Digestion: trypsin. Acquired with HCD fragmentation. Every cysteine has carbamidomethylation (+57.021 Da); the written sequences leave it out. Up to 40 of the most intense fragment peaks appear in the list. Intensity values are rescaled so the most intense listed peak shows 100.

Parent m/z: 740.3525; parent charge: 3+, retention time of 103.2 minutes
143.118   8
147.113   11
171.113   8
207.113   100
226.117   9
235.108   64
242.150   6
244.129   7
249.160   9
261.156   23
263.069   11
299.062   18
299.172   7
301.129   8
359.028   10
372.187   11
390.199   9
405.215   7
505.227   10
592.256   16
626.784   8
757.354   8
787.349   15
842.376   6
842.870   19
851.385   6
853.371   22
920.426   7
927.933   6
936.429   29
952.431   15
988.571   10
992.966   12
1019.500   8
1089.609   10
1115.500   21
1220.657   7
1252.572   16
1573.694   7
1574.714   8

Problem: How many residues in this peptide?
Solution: Number of residues: 19.

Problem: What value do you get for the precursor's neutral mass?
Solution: 2218.036 Da, from (m/z − 1.00728) × 3.

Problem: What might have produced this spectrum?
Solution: AYLGLQGTYHYVNFSDENK, 0.95

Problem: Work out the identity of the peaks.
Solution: 143.12 [internal LG-CO]; 147.11 [y1]; 171.11 [internal LG]; 207.11 [a2]; 235.11 [b2]; 242.15 [internal LQ]; 244.13 [y2-NH3]; 261.16 [y2]; 299.17 [internal GLQ]; 301.13 [internal YH]; 372.19 [y3-H2O]; 390.20 [y3]; 405.22 [b4]; 505.23 [y4]; 592.26 [y5]; 626.78 [y10²⁺]; 787.35 [y13²⁺]; 842.38 [y14-H2O²⁺]; 842.87 [y14-NH3²⁺]; 851.39 [y14²⁺]; 853.37 [y7]; 936.43 [y16²⁺]; 952.43 [y8]; 992.97 [y17²⁺]; 1115.50 [y9]; 1252.57 [y10]; 1573.69 [y13]